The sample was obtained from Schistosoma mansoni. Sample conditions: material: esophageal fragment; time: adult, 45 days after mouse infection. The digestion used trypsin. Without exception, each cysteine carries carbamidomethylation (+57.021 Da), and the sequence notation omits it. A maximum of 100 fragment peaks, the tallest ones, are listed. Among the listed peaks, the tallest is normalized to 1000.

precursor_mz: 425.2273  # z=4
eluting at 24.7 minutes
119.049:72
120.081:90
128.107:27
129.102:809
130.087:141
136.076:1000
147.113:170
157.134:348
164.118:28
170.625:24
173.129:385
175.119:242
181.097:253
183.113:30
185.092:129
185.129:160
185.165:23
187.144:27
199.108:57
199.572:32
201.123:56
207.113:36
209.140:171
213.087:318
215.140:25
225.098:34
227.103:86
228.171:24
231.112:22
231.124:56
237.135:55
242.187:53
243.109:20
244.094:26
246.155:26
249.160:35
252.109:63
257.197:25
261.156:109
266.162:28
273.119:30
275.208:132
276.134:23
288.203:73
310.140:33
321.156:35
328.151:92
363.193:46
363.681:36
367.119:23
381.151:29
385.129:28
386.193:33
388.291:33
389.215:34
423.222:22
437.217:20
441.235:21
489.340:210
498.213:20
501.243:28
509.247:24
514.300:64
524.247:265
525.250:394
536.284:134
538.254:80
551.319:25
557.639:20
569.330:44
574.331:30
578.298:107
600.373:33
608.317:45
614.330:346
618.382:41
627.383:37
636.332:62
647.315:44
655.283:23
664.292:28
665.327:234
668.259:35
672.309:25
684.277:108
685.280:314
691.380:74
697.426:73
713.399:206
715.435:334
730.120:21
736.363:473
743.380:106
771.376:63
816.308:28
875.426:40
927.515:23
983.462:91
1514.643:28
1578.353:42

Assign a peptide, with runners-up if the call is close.
VKHNEYPDPETLKK
Certainty: 99%
Lower-ranked matches: -

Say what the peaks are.
immonium Y = 136.08; y_1-H2O = 129.10; y_6 = 715.44; y_4 = 489.34; y_1 = 147.11; y_1-NH3 = 130.09; y_2 = 275.21; a_6 = 743.38; PET internal = 328.15; b_8 = 983.46; y_6-H2O = 697.43; b_6 = 771.38; b_5 = 608.32; PETLK internal = 569.33; y_5 = 618.38; PDP internal = 310.14; y_3 = 388.29; y_5-H2O = 600.37; b_6^2+ = 386.19; HNE internal = 381.15; y_2-H2O = 257.20; b_2 = 228.17; KHNE internal = 509.25; y_8 = 927.52; PETL internal = 441.24

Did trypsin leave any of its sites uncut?
The count is 2, after K2 and K13.

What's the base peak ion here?
The signal at m/z 136.076 corresponds to immonium Y, namely the immonium ion of tyrosine.

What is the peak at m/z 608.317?
The annotation at m/z 608.317 is b_5, which stands for the first 5 residues (VKHNE), charge 1+.